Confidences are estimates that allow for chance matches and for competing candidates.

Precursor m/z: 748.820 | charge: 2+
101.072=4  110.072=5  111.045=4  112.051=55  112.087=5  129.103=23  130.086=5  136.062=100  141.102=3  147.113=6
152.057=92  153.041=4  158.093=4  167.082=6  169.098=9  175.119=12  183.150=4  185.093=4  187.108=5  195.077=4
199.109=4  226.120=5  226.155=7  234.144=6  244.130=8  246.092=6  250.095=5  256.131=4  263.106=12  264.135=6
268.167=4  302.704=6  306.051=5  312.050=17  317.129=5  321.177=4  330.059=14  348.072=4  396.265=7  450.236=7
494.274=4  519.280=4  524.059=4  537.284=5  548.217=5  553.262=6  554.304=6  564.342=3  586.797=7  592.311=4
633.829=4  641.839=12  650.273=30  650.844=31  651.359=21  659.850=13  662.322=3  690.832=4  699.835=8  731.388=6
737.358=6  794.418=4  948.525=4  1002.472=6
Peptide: RRS[Phospho]LS[Phospho]PMSTSSK
ID confidence: 0.65
Precursor neutral mass: 1495.625 Da
Peaks accounted for: imm R-NH3 (112.087), y1-H2O (129.103), y1-NH3 (130.086), y1 (147.113), y2 (234.144), y3 (321.177), b5-H3PO4 (662.322), parent-H3PO4^2+ (699.835), y7 (737.358)

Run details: Sample from Neurospora crassa. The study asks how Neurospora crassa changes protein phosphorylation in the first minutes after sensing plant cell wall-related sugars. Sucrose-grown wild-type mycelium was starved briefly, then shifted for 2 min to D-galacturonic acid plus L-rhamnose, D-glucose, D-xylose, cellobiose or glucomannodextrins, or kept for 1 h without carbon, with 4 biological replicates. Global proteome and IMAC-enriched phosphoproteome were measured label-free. Digest: trypsin. Tandem mass spectra were obtained on Q Exactive.